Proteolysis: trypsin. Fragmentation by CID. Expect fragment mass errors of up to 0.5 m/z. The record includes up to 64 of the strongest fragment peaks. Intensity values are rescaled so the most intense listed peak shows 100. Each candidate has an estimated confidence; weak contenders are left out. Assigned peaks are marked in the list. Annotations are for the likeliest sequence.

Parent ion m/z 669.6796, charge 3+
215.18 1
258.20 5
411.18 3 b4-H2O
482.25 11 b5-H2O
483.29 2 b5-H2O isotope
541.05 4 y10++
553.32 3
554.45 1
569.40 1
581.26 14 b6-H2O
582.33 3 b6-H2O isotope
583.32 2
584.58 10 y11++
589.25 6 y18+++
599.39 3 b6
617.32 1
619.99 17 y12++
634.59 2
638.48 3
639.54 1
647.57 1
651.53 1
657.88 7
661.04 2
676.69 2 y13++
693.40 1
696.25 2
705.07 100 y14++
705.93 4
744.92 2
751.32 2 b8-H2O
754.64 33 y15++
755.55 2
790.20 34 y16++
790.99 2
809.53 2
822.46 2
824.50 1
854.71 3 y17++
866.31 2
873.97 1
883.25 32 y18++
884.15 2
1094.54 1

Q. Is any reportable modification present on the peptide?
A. No modifications to list.

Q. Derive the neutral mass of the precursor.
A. With 1.00728 as the proton mass, (m/z − 1.00728) × 3 = 2006.017 Da.

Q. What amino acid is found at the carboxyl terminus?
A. Arginine (R)

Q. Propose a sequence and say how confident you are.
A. EIGEAVGLASSSTVHGHLSR (confidence 99%)

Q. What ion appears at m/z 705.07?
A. Peak m/z 705.07 -> y14++: the last 14 residues (GLASSSTVHGHLSR), charge 2+.

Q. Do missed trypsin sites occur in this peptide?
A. The peptide contains none.

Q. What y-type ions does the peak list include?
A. y10, y11, y12, y13, y14, y15, y16, y17 and y18.